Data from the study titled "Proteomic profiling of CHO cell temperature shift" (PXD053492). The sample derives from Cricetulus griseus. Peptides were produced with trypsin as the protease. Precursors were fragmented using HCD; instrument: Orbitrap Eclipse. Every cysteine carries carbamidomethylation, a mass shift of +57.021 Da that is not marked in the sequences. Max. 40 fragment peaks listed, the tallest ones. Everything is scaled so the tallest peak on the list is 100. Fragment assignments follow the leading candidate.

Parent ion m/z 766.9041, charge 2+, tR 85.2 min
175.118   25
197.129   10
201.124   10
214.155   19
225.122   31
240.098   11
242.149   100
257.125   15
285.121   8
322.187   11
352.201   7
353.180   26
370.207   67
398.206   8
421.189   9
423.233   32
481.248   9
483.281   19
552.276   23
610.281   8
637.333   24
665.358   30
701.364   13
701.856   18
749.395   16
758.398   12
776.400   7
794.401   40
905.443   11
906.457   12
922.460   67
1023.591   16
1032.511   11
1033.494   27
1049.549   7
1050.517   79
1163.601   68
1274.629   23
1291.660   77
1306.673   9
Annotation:
y1 +R: 175.118
y2 +F: 322.187
y3 +T: 423.233
y4 +E: 552.276
y5 +L: 665.358
y6 +E: 794.401
y7 +Q: 922.460
y8 +Q: 1050.517
y9 +L: 1163.601
y10 +Q: 1291.660
b2 +LQ: 242.149
b3 +Q: 370.207
y8-H2O: 1032.511
y8-NH3: 1033.494
y10-NH3: 1274.629
y10-H2O²⁺: 637.333
y11-H2O²⁺: 701.364
y11-NH3²⁺: 701.856
b2-NH3: 225.122
b3-NH3: 353.180
a2: 214.155
parent-NH3²⁺: 758.398
int QQ: 257.125
Best hit: LQQLQQELETFR
Confidence: confident
Other possibilities: nothing close
Theoretical neutral mass: 1531.7995 Da | Bond coverage: 10 of 11 | Order not shown by the fragments: L1-Q2